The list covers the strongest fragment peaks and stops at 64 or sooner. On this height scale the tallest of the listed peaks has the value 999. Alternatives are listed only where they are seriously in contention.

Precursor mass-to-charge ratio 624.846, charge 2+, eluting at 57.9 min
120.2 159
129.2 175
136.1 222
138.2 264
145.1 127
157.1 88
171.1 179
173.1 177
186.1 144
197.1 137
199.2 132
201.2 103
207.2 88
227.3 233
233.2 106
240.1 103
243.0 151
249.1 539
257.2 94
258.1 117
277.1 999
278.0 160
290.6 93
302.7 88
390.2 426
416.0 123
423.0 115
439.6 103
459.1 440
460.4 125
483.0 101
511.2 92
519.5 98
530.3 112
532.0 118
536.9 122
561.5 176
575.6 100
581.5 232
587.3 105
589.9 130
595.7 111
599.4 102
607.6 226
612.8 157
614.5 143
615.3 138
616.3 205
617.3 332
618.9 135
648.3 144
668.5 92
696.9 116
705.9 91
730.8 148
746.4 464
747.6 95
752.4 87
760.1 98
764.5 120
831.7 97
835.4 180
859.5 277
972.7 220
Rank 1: LYLLEGTPGTGK [good, 90%]
Backbone bonds with an ion: 5 of 11 | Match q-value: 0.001 | Neutral mass: 1247.677 Da
Annotation:
ion	m/z
y5+	459.1
y7+	617.3
y8+	746.4
y9+	859.5
y10+	972.7
b2+	277.1
b3+	390.2
y1-H2O+	129.2
y2-H2O+	186.1
b5-H2O+	614.5
a2+	249.1
Y immonium	136.1
y8+ isotope	747.6

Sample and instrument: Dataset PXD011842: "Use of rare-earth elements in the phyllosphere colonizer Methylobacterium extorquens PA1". The sample analysed here came from Methylorubrum extorquens PA1. Recorded for this sample: strain: PA1; material: bacterial cells; setting: in planta (Arabidopsis thaliana phyllosphere). Proteolytic enzyme: trypsin. Fragment spectra were generated by HCD and measured on Orbitrap Fusion. Low-resolution MS/MS; allow 0.5 m/z on fragment masses.